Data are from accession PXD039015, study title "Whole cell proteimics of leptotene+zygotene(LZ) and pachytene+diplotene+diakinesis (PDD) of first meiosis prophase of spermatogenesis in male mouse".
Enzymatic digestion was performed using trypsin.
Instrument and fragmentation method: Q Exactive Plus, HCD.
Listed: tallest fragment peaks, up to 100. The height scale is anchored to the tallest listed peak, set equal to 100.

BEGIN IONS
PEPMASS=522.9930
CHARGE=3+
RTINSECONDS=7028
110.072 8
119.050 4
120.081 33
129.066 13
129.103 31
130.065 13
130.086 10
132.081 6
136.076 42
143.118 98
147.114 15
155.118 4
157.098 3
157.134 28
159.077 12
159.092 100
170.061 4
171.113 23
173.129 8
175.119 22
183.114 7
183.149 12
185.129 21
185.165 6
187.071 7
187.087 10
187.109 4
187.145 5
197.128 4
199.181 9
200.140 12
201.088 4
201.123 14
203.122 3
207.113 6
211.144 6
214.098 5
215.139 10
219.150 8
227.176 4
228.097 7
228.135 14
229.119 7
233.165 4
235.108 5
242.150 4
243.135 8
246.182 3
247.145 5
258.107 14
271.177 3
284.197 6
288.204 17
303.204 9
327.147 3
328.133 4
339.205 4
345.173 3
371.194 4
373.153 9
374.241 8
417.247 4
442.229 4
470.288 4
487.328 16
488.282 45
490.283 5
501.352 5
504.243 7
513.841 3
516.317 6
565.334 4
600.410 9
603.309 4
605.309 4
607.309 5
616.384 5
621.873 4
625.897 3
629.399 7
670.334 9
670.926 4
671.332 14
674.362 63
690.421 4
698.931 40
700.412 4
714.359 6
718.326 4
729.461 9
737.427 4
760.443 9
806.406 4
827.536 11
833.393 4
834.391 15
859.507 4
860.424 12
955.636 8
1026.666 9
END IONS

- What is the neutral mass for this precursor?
  First m/z − 1.00728, then × 3: 1565.957 Da.

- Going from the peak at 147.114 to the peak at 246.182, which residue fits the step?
  The distance between the peaks is 99.068, which fits the residue mass of valine (V), 99.068.

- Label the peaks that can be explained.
  147.114 y1 +K
246.182 y2 +V
303.204 y3 +G
374.241 y4 +A
487.328 y5 +L
600.410 y6 +I
827.536 y8 +NL
955.636 y9 +K
1026.666 y10 +A
513.841 y10 2+
698.931 y14 2+
171.113 b2 +GL
228.135 b3 +G
129.103 y1-H2O
130.086 y1-NH3
625.897 y12-H2O 2+
690.421 y14-NH3 2+
143.118 a2
200.140 a3
242.150 int. LGA
258.107 int. GAE
371.194 int. LGAE

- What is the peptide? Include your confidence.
  GLGAEIAKNLILAGVK
Chance of being right: 0.99

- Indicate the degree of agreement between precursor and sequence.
  With a calculated m/z of 522.9908, the error comes to +4.3 ppm.

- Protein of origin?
  SUMO-activating enzyme subunit 1 (Sae1, Q9R1T2), residues 50 to 65.

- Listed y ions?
  y1, y2, y3, y4, y5, y6, y8, y9, y10 and y14.

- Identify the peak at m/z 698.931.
  mz=698.931; ion=y14 2+; description=the last 14 residues (GAEIAKNLILAGVK), charge 2+